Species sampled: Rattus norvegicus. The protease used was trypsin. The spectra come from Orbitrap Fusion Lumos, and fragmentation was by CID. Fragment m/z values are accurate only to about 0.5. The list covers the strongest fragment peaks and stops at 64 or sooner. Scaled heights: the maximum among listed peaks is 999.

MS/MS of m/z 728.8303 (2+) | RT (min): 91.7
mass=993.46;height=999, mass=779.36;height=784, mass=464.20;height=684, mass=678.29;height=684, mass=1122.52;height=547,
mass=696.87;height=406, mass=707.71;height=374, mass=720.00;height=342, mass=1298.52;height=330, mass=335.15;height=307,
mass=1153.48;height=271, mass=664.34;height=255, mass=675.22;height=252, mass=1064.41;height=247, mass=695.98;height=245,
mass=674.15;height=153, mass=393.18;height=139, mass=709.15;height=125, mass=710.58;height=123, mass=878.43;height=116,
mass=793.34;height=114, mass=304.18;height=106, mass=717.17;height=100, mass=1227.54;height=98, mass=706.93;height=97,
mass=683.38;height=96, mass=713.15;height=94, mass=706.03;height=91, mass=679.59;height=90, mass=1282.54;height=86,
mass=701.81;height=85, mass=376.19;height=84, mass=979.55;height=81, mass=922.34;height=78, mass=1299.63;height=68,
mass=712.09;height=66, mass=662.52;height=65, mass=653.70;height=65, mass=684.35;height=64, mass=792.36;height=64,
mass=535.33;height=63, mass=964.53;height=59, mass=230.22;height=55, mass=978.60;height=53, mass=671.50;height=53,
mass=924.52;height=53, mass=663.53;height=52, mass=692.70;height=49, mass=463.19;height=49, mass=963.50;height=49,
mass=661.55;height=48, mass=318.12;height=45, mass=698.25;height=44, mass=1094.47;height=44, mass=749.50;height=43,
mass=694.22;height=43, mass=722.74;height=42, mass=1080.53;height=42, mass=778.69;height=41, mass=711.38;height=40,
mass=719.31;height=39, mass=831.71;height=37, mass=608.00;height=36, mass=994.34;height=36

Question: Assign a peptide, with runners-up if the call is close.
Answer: (+229.16)-YAAEDVDEC(+57.02)R - near certain

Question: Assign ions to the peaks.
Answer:
335.15: y2
464.20: y3
678.29: y5
793.34: y6
922.34: y7
1064.41: y9
393.18: b1
535.33: b3
664.34: b4
779.36: b5
878.43: b6
1122.52: b8
1282.54: b9
318.12: y2-NH3
1094.47: a8
993.46: y8 or b7
720.00: prec-H2O(2+)

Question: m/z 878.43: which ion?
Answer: What appears at m/z 878.43 is b6, namely the first 6 residues (YAAEDV), charge 1+.

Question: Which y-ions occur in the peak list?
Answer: y2, y3, y5, y6, y7 and y9.

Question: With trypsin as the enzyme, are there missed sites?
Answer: Zero missed sites.

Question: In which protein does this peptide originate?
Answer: Mannan-binding lectin serine protease 2 (Masp2, Q9JJS8), residues 134 to 143.